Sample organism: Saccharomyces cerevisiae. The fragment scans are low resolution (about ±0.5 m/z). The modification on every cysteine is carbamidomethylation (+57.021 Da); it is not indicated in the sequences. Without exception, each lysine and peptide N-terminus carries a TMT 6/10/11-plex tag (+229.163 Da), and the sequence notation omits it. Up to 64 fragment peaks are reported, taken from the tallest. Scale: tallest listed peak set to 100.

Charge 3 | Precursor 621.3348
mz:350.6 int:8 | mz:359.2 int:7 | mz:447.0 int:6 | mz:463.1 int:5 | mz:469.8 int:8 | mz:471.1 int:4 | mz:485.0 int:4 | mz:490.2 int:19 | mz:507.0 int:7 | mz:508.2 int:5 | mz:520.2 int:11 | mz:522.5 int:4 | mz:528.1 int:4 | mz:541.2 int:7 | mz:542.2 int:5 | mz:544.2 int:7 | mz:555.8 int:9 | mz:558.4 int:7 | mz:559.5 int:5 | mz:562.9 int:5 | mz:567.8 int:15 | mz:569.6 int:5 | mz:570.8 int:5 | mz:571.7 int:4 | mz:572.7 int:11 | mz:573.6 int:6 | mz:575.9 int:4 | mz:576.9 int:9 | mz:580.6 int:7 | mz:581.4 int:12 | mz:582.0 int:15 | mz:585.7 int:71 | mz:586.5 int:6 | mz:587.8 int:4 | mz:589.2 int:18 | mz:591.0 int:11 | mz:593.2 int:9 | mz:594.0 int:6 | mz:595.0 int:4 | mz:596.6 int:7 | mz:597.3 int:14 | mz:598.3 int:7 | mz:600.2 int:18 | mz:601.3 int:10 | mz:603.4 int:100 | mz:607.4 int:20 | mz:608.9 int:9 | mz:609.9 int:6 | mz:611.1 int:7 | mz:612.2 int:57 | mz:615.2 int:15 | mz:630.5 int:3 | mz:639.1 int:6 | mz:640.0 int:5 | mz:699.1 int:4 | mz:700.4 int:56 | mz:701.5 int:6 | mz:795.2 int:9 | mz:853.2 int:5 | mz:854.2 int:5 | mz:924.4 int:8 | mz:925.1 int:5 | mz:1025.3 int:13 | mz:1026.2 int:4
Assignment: ECYIETHPLNK, probability 99%
Chemical formula: C77[13C]8H134N18[15N]2O24S
Bonds covered: 7 of 10
Source protein: Vacuolar protein sorting/targeting protein VPS10 (PEP1, P32319)
Protein positions: 126-136
Organism: Saccharomyces cerevisiae
Precursor neutral mass: 1860.983 Da
Explained peaks: {"469.8": "y6(2+)", "490.2": "y2", "572.7": "b7-H2O(2+)", "582.0": "b7(2+) or y8-H2O(2+)", "591.0": "y8(2+)", "603.4": "y3", "615.2": "p-H2O(3+)", "700.4": "y4", "701.5": "y4+i", "795.2": "b4", "924.4": "b5", "1025.3": "b6", "1026.2": "b6+i"}